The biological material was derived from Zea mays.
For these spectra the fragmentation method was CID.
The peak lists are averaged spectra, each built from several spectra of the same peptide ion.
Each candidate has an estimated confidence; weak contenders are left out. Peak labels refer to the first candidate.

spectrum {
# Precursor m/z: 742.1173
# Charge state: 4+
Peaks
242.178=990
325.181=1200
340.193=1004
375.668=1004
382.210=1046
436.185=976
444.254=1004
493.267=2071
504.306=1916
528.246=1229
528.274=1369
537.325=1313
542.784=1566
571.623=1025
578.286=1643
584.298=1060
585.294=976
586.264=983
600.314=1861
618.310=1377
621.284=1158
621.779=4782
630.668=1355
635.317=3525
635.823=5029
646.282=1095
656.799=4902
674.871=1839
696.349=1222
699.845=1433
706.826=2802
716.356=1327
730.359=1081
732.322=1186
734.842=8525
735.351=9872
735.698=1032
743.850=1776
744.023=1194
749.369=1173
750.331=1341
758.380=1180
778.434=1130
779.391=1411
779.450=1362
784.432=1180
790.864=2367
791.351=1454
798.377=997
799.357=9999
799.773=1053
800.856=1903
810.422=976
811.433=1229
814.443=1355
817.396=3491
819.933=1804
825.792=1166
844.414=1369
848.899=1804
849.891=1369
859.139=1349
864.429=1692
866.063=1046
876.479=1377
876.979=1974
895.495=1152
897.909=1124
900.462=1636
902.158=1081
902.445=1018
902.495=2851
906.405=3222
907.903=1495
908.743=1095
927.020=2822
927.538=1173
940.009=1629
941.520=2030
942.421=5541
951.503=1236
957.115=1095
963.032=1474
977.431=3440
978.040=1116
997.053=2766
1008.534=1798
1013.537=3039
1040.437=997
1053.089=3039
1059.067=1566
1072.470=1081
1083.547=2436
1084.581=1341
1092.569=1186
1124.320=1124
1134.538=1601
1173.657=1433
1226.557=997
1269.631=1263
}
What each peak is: 444.25: y4, 942.42: y8, 528.25: y9++ +L, 621.28: y11++ +AD, 656.80: y12++ +A, 734.84: y14++ +GV, 799.36: y15++ +E, 848.90: y16++ +V, 906.41: y17++ +D, 977.43: y19++ +AA, 784.43: b7, 1083.55: b10 +DIA, 1269.63: b12 +AD, 635.32: b12++, 749.37: b14++ +VE, 790.86: y15-NH3++, 897.91: y17-NH3++, 635.82: b12++ isotope, 735.35: y14++ isotope
Matches:
  VSALHLYDIAADVEGVAADLSHC(+57.02)NTPAR (prob. 90%)
Modified residues: carbamidomethylation on C23 | Stretches of unproven order: V1-Y7, D8-I9, G15-V16, A18-D19, S21-N24, T25-R28